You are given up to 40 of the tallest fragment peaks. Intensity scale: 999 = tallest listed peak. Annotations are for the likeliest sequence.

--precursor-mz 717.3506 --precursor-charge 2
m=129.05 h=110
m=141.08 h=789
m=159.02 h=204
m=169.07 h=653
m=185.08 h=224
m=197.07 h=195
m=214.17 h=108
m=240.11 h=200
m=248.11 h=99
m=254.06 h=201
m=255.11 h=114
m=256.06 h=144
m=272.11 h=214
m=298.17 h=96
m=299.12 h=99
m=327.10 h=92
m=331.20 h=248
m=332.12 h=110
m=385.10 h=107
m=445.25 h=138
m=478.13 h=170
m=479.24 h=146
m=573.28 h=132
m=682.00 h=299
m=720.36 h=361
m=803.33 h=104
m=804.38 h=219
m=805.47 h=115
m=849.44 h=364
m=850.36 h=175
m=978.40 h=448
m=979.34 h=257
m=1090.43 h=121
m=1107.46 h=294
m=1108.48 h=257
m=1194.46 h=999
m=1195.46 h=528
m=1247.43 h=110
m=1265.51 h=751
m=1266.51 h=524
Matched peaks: 185.08 y1 +R[+10.0083]; 298.17 y2 +L; 445.25 y3 +F; 573.28 y4 +Q; 720.36 y5 +F; 849.44 y6 +E; 978.40 y7 +E; 1107.46 y8 +E; 1194.46 y9 +S; 1265.51 y10 +A; 682.00 y11++ +P; 169.07 b2 +AP; 240.11 b3 +A; 327.10 b4 +S; 1090.43 y8-NH3; 141.08 a2; 299.12 a4; 850.36 y6 isotope; 979.34 y7 isotope; 1108.48 y8 isotope; 1195.46 y9 isotope; 1266.51 y10 isotope
Possible sequences:
- APASEEEFQFLR[+10.0083] (confidence 0.99)
Mods: a heavy SILAC label on R12; Monoisotopic mass: 1432.6862 Da; Precursor mass error: +0.3 ppm; Share of listed intensity explained: 74%; Species: Homo sapiens

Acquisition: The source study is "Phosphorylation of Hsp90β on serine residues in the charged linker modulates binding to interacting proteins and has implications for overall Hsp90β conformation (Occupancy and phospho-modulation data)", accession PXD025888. Species of origin: Homo sapiens. Spectra from Orbitrap Fusion. Fragment tolerance: 0.5 m/z.